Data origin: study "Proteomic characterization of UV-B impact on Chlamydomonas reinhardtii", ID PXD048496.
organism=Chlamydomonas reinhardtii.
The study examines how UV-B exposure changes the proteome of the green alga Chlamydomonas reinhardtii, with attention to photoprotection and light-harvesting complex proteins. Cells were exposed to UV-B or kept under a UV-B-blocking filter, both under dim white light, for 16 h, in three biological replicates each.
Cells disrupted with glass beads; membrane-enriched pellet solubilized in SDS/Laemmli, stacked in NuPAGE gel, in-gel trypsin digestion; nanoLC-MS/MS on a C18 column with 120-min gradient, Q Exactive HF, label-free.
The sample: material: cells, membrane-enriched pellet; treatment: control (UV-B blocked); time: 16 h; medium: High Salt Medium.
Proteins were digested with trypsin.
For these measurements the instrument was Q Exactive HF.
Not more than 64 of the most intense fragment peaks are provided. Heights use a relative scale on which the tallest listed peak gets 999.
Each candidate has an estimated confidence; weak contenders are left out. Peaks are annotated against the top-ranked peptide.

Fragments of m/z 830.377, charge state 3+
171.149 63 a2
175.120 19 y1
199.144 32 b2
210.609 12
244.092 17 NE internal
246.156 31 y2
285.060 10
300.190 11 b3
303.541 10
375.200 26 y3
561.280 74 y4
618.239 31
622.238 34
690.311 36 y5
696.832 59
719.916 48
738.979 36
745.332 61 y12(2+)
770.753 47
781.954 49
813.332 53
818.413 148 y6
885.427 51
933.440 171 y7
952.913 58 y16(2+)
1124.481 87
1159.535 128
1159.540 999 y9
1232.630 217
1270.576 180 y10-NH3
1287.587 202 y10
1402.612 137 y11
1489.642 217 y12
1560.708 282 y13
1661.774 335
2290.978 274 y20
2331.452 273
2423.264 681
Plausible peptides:
1) VVTGNNNETASDQPEDKEWEAR, very strong, 99%
Modifications: none
Molecular formula: C102H157N31O42
Theoretical neutral mass: 2488.1102 Da
Intensity explained: 58%
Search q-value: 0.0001
Source protein: Protein kinase domain-containing protein (CHLRE_16g649100v5, A0A2K3CSP4)
Taxon: Chlamydomonas reinhardtii
Order taken from the database: G4-N6, N7-T9, P14-E15